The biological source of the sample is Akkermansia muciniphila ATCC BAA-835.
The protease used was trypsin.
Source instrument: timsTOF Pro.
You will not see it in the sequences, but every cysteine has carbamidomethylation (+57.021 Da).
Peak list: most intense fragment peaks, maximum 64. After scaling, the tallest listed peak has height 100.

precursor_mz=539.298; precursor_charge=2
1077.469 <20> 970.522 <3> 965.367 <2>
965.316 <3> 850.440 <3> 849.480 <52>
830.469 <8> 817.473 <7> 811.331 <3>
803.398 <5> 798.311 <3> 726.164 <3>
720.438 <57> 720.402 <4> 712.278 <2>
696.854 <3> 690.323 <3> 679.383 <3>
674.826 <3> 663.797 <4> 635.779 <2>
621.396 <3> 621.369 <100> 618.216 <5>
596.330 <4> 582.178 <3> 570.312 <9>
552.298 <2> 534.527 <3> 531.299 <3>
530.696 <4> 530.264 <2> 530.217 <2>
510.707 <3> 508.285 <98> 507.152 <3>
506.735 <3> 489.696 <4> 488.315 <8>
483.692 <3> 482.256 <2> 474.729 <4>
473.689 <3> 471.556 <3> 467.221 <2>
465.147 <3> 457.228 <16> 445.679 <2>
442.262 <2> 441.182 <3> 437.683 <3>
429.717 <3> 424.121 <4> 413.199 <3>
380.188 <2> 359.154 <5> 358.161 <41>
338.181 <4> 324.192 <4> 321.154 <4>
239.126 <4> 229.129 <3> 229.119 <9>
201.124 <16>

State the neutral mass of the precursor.
Applying (m/z − 1.00728) × 2 yields 1076.581 Da.

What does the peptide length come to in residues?
Its length is 9 residues.

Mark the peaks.
a2 = 201.124, b2 = 229.119, y2-NH3 = 321.154, y2 = 338.181, b3 = 358.161, b4 = 457.228, y4 = 508.285, b5-H2O = 552.298, b5 = 570.312, y5 = 621.369, y6 = 720.438, y7 = 849.480

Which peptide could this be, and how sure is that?
#1 DLEVIGIYR [high, 99%]

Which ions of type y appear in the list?
y2, y4, y5, y6 and y7.

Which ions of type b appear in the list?
b2, b3, b4 and b5.

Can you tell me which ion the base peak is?
m/z 621.369 is labelled y5, which refers to the last 5 residues (IGIYR), charge 1+.